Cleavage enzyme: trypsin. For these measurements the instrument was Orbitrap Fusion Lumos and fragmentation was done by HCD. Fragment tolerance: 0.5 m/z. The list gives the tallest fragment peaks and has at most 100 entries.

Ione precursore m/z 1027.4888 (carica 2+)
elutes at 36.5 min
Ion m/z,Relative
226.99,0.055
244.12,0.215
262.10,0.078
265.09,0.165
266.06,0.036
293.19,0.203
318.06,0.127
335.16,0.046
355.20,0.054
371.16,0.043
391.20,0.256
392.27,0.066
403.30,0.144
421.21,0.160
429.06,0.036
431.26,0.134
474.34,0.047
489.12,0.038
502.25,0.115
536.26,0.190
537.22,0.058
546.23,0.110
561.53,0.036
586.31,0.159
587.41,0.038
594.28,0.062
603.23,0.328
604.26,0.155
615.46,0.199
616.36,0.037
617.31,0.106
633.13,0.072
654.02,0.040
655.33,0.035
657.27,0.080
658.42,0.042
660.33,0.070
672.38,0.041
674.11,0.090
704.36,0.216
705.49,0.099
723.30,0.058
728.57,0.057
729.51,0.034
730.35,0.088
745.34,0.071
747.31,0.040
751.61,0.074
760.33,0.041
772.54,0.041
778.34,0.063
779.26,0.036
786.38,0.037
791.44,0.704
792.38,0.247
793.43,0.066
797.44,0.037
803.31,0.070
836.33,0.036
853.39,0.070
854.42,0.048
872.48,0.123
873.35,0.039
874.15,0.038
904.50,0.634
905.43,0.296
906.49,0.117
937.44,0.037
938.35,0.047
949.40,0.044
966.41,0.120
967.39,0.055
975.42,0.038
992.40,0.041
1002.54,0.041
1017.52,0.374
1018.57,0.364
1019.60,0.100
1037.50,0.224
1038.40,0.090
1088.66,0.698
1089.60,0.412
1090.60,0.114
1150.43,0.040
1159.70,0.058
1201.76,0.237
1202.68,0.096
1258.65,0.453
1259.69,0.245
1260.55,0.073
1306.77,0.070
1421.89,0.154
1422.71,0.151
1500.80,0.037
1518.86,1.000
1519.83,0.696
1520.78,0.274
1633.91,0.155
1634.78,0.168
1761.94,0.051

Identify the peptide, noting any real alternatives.
YEQDPYGLAIISTPDESR 99%

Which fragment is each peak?
  262.10 y2
  391.20 y3
  603.23 y5
  704.36 y6
  791.44 y7
  904.50 y8
  1017.52 y9
  1088.66 y10
  1201.76 y11
  1258.65 y12
  1421.89 y13
  1518.86 y14
  1633.91 y15
  1761.94 y16
  293.19 b2
  421.21 b3
  536.26 b4
  853.39 b7
  966.41 b8
  1037.50 b9
  244.12 y2-H2O
  586.31 y5-NH3
  1500.80 y14-H2O
  872.48 y16-H2O^2
  403.30 b3-H2O
  778.34 b6-H2O
  836.33 b7-NH3
  949.40 b8-NH3
  265.09 a2
  392.27 y3+i
  537.22 b4+i
  587.41 y5-NH3+i
  604.26 y5+i
  705.49 y6+i
  792.38 y7+i
  854.42 b7+i
  905.43 y8+i
  967.39 b8+i
  1038.40 b9+i
  1089.60 y10+i
  1202.68 y11+i
  1259.69 y12+i
  1422.71 y13+i
  1519.83 y14+i
  1634.78 y15+i